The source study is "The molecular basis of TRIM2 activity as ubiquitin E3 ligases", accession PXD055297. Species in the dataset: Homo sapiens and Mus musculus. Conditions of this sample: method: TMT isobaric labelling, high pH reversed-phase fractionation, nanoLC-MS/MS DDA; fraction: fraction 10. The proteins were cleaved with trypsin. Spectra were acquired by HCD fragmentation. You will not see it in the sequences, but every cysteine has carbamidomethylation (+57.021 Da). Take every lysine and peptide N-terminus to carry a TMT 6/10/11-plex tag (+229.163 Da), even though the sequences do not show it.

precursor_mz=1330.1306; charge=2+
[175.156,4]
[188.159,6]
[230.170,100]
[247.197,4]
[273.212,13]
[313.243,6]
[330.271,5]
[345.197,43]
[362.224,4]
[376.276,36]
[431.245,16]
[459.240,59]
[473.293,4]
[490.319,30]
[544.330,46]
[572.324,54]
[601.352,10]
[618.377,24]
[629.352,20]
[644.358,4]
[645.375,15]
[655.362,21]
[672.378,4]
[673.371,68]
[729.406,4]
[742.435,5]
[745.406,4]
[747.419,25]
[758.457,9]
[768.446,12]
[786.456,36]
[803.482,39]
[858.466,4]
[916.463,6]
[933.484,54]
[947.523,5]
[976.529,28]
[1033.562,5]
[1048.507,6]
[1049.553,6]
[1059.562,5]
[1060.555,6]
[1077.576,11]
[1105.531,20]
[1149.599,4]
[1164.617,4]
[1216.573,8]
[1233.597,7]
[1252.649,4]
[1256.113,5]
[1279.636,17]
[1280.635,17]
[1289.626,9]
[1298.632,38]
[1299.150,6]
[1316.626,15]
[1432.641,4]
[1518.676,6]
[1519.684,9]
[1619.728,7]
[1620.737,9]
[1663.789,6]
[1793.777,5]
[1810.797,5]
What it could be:
- DNLTLW[Trp->Kynurenin]TSDM[Oxidation]QGDGEEQNK: 90%
Precursor mass error: -0.7 ppm | Share of listed intensity explained: 79% | Cleavages seen: 17 of 18 | Observed mass: 2658.247 Da | Order not shown by the fragments: G14-E15
Fragment annotation:
[175.156,4] [n/a]
[188.159,6] [n/a]
[230.170,100] [cleaved tag]
[247.197,4] [n/a]
[273.212,13] [n/a]
[313.243,6] [n/a]
[330.271,5] [n/a]
[345.197,43] [b(1)]
[362.224,4] [n/a]
[376.276,36] [y(1)]
[431.245,16] [a(2)]
[459.240,59] [b(2)]
[473.293,4] [y(2)-NH3]
[490.319,30] [y(2)]
[544.330,46] [a(3)]
[572.324,54] [b(3)]
[601.352,10] [y(3)-NH3]
[618.377,24] [y(3)]
[629.352,20] [n/a]
[644.358,4] [n/a]
[645.375,15] [a(4)]
[655.362,21] [b(4)-H2O]
[672.378,4] [n/a]
[673.371,68] [b(4)]
[729.406,4] [y(4)-H2O]
[742.435,5] [n/a]
[745.406,4] [n/a]
[747.419,25] [y(4)]
[758.457,9] [a(5)]
[768.446,12] [b(5)-H2O]
[786.456,36] [b(5)]
[803.482,39] [n/a]
[858.466,4] [n/a]
[916.463,6] [y(6)-NH3]
[933.484,54] [y(6)]
[947.523,5] [n/a]
[976.529,28] [b(6)]
[1033.562,5] [n/a]
[1048.507,6] [y(7)]
[1049.553,6] [n/a]
[1059.562,5] [b(7)-H2O]
[1060.555,6] [b(7)-NH3]
[1077.576,11] [b(7)]
[1105.531,20] [y(8)]
[1149.599,4] [n/a]
[1164.617,4] [b(8)]
[1216.573,8] [y(9)-NH3]
[1233.597,7] [y(9)]
[1252.649,4] [n/a]
[1256.113,5] [n/a]
[1279.636,17] [b(9)]
[1280.635,17] [b(9) iso1]
[1289.626,9] [n/a]
[1298.632,38] [n/a]
[1299.150,6] [n/a]
[1316.626,15] [y(10)-CH4SO]
[1432.641,4] [n/a]
[1518.676,6] [y(12)-CH4SO]
[1519.684,9] [y(12)-CH4SO iso1]
[1619.728,7] [y(13)-CH4SO]
[1620.737,9] [y(13)-CH4SO iso1]
[1663.789,6] [n/a]
[1793.777,5] [n/a]
[1810.797,5] [n/a]